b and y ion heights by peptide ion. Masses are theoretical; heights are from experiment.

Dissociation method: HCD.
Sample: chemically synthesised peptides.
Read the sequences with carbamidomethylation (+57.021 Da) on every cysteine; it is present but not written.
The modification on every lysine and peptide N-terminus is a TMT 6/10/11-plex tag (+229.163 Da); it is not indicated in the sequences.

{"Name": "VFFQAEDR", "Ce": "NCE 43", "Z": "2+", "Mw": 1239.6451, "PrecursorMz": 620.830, "Mz": [175.12,290.15,329.24,419.19,476.31,490.23,618.28,623.38,751.43,765.35,822.47,912.42,951.51], "y": [100,42,48,4,54,7,5,31,23,7,7,17,4], "assignment": ["y1","y2","b1","y3","b2","y4","y5","b3","b4","y6","b5","y7","b6"]}

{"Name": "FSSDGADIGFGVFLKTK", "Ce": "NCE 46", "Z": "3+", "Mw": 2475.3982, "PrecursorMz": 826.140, "Mz": [376.28,377.24,464.27,477.32,547.87,551.30,666.33,723.35,794.39,834.58,909.42,947.67,1022.50,1079.52,1094.73,1250.82,1283.61,1454.91], "y": [32,34,24,37,4,11,64,31,15,14,100,7,7,16,11,3,6,3], "assignment": ["y1","b1","b2","y2","y5++","b3","b4","b5","b6","y3","b7","y4","b8","b9","y5","y7","b11","y9"]}

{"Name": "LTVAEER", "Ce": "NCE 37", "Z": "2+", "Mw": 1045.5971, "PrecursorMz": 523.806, "Mz": [175.12,304.16,343.25,433.20,444.30,504.24,543.37,603.31,614.41,704.36,743.45,872.49], "y": [95,100,32,2,32,7,41,9,55,35,72,25], "assignment": ["y1","y2","b1","y3","b2","y4","b3","y5","b4","y6","b5","b6"]}

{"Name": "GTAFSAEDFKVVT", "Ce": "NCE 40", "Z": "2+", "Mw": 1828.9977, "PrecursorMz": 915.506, "Mz": [287.19,388.24,459.28,606.34,675.46,693.38,756.91,764.41,806.44,822.53,855.98,893.46,937.56,1008.48,1066.60,1155.55,1224.67,1371.74,1442.77], "y": [55,95,100,65,19,49,77,24,20,30,7,26,8,100,4,20,7,2,2], "assignment": ["b1","b2","b3","b4","y4","b5","b10++","b6","b11++","y5","b12++","b7","y6","b8","y7","b9","y9","y10","y11"]}

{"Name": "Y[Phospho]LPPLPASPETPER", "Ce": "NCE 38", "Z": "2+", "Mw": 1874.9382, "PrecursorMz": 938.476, "Mz": [175.12,401.21,473.20,492.24,502.26,586.28,631.30,645.84,683.34,728.36,780.39,815.39,886.43,893.47,983.48,1061.56,1096.56,1148.60,1193.62,1290.67,1403.75], "y": [17,14,100,2,24,67,1,15,9,14,1,7,2,19,32,3,3,1,16,58,9], "assignment": ["y1","y3","b1","y9++","y4","b2","y5","y12++","b3","y6","b4","y7","y8","b5","y9","b7","y10","b8","y11","y12","y13"]}